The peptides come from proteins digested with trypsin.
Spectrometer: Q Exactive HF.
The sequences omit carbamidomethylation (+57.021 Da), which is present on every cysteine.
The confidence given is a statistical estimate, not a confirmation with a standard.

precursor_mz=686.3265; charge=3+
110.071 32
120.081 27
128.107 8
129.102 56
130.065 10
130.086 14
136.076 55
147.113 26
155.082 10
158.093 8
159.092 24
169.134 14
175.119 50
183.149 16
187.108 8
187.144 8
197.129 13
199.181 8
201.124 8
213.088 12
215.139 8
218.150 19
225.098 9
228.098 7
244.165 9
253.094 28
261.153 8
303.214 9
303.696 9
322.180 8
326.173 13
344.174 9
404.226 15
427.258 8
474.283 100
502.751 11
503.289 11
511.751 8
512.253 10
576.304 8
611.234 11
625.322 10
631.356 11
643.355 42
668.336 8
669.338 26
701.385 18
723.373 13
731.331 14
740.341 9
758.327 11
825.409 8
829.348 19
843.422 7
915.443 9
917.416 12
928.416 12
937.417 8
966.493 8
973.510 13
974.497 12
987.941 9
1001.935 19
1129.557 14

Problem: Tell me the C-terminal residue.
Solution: Residue: lysine (K).

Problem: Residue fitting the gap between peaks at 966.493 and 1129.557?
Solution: The residue matching the gap of 163.064 is tyrosine (Y), residue mass 163.063.

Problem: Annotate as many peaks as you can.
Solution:
ion	m/z
y1	147.11
y2	218.15
y6	576.30
y7	723.37
y9	966.49
y10	1129.56
b2	253.09
b8	829.35
b9	928.42
y1-H2O	129.10
y1-NH3	130.09
y2-NH3	201.12
a2	225.10
imm(H)	110.07
imm(F)	120.08
imm(Y)	136.08

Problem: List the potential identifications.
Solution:
* DHGETAFAVYDKFSVGDAK, 99%

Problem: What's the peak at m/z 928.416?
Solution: The peak at m/z 928.416 is b9: the first 9 residues (DHGETAFAV), charge 1+.

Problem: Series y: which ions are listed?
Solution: y1, y2, y6, y7, y9 and y10.

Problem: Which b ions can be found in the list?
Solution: b2, b8 and b9.